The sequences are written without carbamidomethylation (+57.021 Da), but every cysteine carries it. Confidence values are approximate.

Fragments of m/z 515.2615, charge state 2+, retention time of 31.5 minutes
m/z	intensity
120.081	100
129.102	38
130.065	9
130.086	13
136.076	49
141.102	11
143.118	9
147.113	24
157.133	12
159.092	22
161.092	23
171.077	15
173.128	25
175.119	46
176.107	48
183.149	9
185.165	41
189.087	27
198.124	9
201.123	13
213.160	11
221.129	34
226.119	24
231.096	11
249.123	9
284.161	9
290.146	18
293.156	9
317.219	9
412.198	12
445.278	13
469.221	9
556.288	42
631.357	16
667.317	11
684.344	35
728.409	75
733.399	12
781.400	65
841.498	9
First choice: FTPQFSFR
Est. probability: 0.98
Modifications: none
Formula: C50H68N12O12
Monoisotopic mass: 1028.5080 Da
Mass error: +0.5 ppm
Bond coverage: 4 of 7
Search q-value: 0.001
Neutral mass: 1028.508 Da
Labelled peaks: 120.081 imm(F), 175.119 y(1), 221.129 a(2), 249.123 b(2), 556.288 y(4), 667.317 y(5)-NH3, 684.344 y(5), 781.400 y(6)

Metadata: Cleaved with trypsin. Recorded with HCD fragmentation (instrument: Q Exactive HF).